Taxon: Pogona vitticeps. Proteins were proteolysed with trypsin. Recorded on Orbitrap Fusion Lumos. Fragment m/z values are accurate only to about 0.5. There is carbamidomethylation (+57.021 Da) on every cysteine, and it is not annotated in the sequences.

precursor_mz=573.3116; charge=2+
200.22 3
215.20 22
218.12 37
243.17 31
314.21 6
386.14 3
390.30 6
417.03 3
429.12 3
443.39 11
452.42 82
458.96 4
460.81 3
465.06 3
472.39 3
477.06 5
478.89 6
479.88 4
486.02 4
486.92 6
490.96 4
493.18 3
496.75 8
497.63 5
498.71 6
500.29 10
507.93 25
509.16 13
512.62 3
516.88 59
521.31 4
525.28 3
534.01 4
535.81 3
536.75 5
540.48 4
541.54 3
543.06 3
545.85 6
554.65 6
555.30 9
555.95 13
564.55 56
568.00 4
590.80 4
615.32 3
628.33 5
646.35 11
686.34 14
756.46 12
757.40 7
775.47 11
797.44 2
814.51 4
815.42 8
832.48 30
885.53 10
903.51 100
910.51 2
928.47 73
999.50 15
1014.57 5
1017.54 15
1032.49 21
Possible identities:
1. IEAGEKKGDAK (prob. 0.99)
Chemical formula: C48H84N14O18 | Calculated mass: 1144.6088 Da | Cleavages seen: 9 of 10 | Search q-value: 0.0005 | Measured neutral mass: 1144.609 Da
Fragment ions: 200.22 = y(2)-H2O+ | 215.20 = a(2)+ | 218.12 = y(2)+ | 243.17 = b(2)+ | 314.21 = b(3)+ | 390.30 = y(4)+ | 443.39 = y(9)-H2O++ | 452.42 = y(9)++ | 500.29 = b(5)+ | 507.93 = y(10)-H2O++ | 516.88 = y(10)++ | 564.55 = precursor-H2O++ | 628.33 = b(6)+ | 646.35 = y(6)+ | 756.46 = b(7)+ | 775.47 = y(7)+ | 814.51 = y(8)-H2O+ | 815.42 = y(8)-NH3+ | 832.48 = y(8)+ | 885.53 = y(9)-H2O+ | 903.51 = y(9)+ | 910.51 = b(9)-H2O+ | 928.47 = b(9)+ | 999.50 = b(10)+ | 1014.57 = y(10)-H2O+ | 1032.49 = y(10)+